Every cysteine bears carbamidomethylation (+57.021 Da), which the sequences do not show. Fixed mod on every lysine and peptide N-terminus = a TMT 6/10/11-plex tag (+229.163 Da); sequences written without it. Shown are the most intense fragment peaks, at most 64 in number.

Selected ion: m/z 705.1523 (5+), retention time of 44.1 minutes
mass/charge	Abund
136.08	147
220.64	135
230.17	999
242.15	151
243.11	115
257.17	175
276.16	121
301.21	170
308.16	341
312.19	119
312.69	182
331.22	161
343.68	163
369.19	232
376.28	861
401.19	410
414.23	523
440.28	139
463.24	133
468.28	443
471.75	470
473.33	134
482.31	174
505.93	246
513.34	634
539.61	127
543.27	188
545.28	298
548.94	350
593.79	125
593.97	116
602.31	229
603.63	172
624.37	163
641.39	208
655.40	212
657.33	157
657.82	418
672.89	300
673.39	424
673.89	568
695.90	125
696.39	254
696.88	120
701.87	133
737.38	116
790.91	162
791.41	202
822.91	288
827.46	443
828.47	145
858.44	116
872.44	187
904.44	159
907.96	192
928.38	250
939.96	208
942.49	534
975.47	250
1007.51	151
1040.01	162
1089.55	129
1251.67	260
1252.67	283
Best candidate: THM(+15.99)ADENKNEYAAQLQNFN(+0.98)GEQHK (99%)
Chemical formula: C142[13C]12H236N39[15N]3O50S | Calculated monoisotopic mass: 3520.7250 Da | Share of listed intensity explained: 64% | Backbone bonds with an ion: 17 of 23 | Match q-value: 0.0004
Peak identities: 136.08 is immonium Y, 230.17 is tag ion, 242.15 is int(QL), 243.11 is int(QN), 257.17 is y2++, 308.16 is b3++, 312.69 is y3-NH3++, 331.22 is b1, 343.68 is b4++, 376.28 is y1, 401.19 is b5++, 414.23 is y5++, 440.28 is a2, 463.24 is y6-NH3++, 468.28 is b2, 471.75 is y6++, 505.93 is b9+++, 513.34 is y2, 545.28 is y7++, 548.94 is b10+++, 593.79 is y8-NH3++, 602.31 is y8++, 624.37 is y3-NH3, 641.39 is y3, 657.33 is y9-H2O++, 657.82 is y9-NH3++, 737.38 is b5-CH4SO, 822.91 is b10++, 827.46 is y5, 904.44 is b11++, 939.96 is b12++, 942.49 is y6, 975.47 is b13++, 1089.55 is y7

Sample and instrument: Organisms in this study: Homo sapiens and Mus musculus. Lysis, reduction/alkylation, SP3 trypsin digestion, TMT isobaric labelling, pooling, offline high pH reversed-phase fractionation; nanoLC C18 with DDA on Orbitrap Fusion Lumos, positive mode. Sample details: method: TMT isobaric labelling, high pH reversed-phase fractionation, nanoLC-MS/MS DDA; fraction: fraction 10. Enzyme used for proteolysis: trypsin. Frag. method: HCD.